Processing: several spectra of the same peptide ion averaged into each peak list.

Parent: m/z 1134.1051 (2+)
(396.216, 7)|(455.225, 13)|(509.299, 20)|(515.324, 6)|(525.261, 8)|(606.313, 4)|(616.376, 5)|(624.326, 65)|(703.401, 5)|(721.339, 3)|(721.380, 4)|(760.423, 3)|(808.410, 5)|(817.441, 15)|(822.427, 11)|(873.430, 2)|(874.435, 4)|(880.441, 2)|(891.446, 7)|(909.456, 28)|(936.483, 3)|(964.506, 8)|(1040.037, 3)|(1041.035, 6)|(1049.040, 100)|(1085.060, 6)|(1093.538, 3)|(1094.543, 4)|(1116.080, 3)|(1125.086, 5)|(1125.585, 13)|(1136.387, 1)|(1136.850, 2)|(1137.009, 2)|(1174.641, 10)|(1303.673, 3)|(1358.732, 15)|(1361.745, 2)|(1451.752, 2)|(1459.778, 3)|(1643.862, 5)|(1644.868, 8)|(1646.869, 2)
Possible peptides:
- VAPQLDPSTPSPIFGGSTGGLLR (0.99)
PTMs: none | Monoisotopic mass: 2266.1957 Da | Backbone bonds with an ion: 14 of 22
Interpreted peaks:
(396.216, 7) (b4)|(455.225, 13) (none)|(509.299, 20) (b5)|(515.324, 6) (y5)|(525.261, 8) (none)|(606.313, 4) (b6-H2O)|(616.376, 5) (y6)|(624.326, 65) (b6)|(703.401, 5) (y7)|(721.339, 3) (none)|(721.380, 4) (b7)|(760.423, 3) (y8)|(808.410, 5) (b8)|(817.441, 15) (y9)|(822.427, 11) (y17(2+))|(873.430, 2) (none)|(874.435, 4) (none)|(880.441, 2) (none)|(891.446, 7) (b9-H2O)|(909.456, 28) (b9)|(936.483, 3) (y19(2+))|(964.506, 8) (y10)|(1040.037, 3) (y21-H2O(2+))|(1041.035, 6) (none)|(1049.040, 100) (y21(2+))|(1085.060, 6) (none)|(1093.538, 3) (b11)|(1094.543, 4) (b11 isotope)|(1116.080, 3) (none)|(1125.086, 5) (prec-H2O(2+))|(1125.585, 13) (prec-NH3(2+))|(1136.387, 1) (none)|(1136.850, 2) (none)|(1137.009, 2) (none)|(1174.641, 10) (y12)|(1303.673, 3) (b13)|(1358.732, 15) (y14)|(1361.745, 2) (none)|(1451.752, 2) (none)|(1459.778, 3) (y15)|(1643.862, 5) (y17)|(1644.868, 8) (y17 isotope)|(1646.869, 2) (none)

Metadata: Sample origin: Zea mays. How were the ions fragmented? By CID.